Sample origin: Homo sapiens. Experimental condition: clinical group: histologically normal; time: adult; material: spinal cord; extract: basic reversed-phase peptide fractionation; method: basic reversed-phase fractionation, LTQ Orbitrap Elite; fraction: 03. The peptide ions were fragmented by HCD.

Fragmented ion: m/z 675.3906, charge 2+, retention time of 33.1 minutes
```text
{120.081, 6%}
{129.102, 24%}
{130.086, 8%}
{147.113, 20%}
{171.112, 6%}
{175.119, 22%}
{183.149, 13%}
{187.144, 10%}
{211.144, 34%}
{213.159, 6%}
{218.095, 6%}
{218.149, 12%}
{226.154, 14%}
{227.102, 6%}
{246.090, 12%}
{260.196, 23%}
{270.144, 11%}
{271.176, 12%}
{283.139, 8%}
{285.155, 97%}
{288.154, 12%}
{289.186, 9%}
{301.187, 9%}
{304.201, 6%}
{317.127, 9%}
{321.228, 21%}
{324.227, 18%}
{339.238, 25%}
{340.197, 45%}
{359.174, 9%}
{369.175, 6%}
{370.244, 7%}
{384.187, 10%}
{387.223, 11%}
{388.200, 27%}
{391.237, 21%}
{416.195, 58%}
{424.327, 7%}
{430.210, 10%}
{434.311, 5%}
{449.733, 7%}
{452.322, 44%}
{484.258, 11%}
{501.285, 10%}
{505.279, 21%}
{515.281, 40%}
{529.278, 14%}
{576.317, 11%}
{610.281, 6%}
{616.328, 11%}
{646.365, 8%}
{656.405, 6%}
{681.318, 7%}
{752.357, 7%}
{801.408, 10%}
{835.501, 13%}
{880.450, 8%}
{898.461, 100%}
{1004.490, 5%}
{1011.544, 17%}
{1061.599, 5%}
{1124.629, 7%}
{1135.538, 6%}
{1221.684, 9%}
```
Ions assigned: y1 = 147.11, y2 = 218.15, y3 = 289.19, y5 = 515.28, y6 = 616.33, y8 = 801.41, y9 = 898.46, y9++ = 449.73, y10 = 1011.54, y11 = 1124.63, y12 = 1221.68, b2 = 226.15, b3 = 339.24, b4 = 452.32, b8 = 835.50, b10 = 1061.60, y1-H2O = 129.10, y1-NH3 = 130.09, y3-H2O = 271.18, y9-H2O = 880.45, b3-H2O = 321.23, b4-H2O = 434.31, a4 = 424.33, int PGQ = 283.14, int PLL = 324.23, int PEAA = 369.18, int PGQT = 384.19, int PGQTPE = 610.28
Top candidate: KPLLPGQTPEAAK (prob. 0.99)
PTMs: none
Formula: C61H104N16O18
Monoisotopic mass: 1348.7715 Da
Source protein: Protein NDRG2 (NDRG2, Q9UN36)
Protein's organism: Homo sapiens